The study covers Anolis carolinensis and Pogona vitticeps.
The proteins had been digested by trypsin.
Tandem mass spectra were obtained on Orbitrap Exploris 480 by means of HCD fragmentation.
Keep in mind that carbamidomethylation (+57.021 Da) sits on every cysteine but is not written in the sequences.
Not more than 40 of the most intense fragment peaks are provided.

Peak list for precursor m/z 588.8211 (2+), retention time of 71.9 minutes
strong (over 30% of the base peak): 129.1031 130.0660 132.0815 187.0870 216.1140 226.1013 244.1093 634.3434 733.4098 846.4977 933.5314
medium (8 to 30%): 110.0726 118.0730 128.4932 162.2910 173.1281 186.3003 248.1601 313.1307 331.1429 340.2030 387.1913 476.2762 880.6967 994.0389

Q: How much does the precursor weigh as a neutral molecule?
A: 1175.628 Da, from (m/z − 1.00728) × 2.

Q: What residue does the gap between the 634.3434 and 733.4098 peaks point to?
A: They sit 99.0664 apart, and that matches valine (V) (residue mass 99.0684).

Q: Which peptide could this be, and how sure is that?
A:
  GWSIVSADLTK [confident, 99%]

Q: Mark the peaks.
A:
248.1601: y2
476.2762: y4
634.3434: y6
733.4098: y7
846.4977: y8
933.5314: y9
244.1093: b2
331.1429: b3
129.1031: y1-H2O
226.1013: b2-H2O
313.1307: b3-H2O
216.1140: a2
387.1913: int SADL

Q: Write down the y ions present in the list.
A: y2, y4, y6, y7, y8 and y9.

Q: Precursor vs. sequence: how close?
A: The calculated m/z comes out at 588.8166, for an error of +7.6 ppm.

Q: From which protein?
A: Titin (TTN, A0ABM5EUM0, Pogona vitticeps), residues 20122 to 20132.

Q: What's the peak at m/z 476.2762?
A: m/z 476.2762 is assigned as y4, that is, the last 4 residues (DLTK), charge 1+.